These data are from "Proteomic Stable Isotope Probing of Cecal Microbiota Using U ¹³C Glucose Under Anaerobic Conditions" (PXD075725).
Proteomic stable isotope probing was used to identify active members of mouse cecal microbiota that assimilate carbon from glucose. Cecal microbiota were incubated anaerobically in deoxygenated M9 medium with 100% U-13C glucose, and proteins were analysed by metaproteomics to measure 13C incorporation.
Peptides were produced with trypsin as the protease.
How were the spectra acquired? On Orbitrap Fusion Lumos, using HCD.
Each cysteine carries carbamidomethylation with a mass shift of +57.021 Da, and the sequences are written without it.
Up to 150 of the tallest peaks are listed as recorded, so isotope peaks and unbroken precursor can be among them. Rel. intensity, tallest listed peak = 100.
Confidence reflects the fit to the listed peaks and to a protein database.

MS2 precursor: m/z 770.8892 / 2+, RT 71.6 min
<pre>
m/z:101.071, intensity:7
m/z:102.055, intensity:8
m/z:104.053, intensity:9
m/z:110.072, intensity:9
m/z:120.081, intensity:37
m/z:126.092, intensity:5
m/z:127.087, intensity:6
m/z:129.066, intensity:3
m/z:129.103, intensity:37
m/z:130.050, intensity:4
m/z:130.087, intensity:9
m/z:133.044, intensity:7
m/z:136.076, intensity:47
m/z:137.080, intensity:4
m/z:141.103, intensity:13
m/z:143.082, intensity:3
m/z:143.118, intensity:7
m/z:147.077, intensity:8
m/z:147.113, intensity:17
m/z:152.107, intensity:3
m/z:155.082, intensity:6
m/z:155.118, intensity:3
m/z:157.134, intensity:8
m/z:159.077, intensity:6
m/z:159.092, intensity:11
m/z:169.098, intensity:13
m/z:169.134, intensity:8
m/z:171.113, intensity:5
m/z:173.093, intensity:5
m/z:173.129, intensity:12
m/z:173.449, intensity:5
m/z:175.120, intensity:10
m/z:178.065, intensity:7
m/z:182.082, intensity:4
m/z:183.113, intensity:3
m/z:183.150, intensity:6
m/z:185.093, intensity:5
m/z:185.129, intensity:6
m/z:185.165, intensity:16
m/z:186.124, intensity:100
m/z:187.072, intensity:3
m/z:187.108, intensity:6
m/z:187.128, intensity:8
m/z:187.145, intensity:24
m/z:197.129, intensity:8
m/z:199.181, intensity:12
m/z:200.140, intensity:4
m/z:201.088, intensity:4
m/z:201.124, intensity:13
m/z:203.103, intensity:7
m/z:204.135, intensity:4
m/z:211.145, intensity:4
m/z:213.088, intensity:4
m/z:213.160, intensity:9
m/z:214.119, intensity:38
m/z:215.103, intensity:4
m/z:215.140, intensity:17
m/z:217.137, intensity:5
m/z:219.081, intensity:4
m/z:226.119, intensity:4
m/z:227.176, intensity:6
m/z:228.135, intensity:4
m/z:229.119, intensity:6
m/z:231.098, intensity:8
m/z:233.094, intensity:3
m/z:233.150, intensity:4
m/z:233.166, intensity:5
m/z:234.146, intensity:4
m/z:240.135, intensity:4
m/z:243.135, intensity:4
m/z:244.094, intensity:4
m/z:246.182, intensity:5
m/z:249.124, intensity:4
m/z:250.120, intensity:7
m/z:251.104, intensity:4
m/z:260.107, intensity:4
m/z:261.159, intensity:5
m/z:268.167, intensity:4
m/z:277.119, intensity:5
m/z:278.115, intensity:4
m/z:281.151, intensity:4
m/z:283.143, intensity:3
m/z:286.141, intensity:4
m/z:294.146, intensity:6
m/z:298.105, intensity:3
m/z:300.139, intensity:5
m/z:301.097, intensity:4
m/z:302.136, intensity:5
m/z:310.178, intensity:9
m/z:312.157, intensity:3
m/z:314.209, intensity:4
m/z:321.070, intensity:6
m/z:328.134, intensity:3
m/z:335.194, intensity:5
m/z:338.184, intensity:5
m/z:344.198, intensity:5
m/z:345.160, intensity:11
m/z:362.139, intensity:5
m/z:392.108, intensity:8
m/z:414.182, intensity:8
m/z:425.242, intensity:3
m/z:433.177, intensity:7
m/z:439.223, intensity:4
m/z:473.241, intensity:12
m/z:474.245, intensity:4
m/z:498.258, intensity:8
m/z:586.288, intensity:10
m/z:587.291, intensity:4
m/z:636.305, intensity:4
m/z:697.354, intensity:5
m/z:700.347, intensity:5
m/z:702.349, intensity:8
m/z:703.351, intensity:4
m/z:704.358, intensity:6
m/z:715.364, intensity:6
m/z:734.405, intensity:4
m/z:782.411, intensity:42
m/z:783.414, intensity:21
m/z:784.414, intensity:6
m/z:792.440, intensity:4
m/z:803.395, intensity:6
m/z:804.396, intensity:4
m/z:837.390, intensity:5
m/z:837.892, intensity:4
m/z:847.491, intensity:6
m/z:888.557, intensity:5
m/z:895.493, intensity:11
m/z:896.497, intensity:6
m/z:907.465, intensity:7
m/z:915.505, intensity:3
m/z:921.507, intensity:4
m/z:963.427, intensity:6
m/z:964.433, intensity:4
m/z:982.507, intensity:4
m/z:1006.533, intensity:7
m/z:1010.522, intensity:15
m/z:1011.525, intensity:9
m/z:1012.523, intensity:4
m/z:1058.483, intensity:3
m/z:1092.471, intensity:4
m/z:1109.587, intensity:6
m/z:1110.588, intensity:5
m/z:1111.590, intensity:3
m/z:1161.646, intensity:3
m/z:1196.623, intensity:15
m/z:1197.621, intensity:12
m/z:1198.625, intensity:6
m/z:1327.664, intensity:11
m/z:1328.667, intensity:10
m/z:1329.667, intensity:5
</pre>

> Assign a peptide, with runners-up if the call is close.
NVMSVDIPVFEYK (prob. 99%)

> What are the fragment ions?
y1 +K 147.113, y2 +Y 310.178, y3 +E 439.223, y4 +F 586.288, y6 +PV 782.411, y7 +I 895.493, y8 +D 1010.522, y9 +V 1109.587, y10 +S 1196.623, y11 +M 1327.664, b2 +NV 214.119, b3 +M 345.160, y1-H2O 129.103, y1-NH3 130.087, b3-NH3 328.134, b4-H2O 414.182, a2 186.124, int SVD 302.136, int PVF 344.198, int VDIP 425.242, int MSVD 433.177, int PVFE 473.241, int PVFEY 636.305, E immonium 102.055, M immonium 104.053, F immonium 120.081, Y immonium 136.076, Y immonium 13C 137.080, a2 13C 187.128, int PVFE 13C 474.245, y4 13C 587.291, y6 13C 783.414, y6 13C2 784.414, y7 13C 896.497, y8 13C 1011.525, y8 13C2 1012.523, y9 13C 1110.588, y9 13C2 1111.590, y10 13C 1197.621, y10 13C2 1198.625, y11 13C 1328.667, y11 13C2 1329.667

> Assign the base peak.
It is a2 at m/z 186.124: the first 2 residues (NV), charge 1+, minus CO.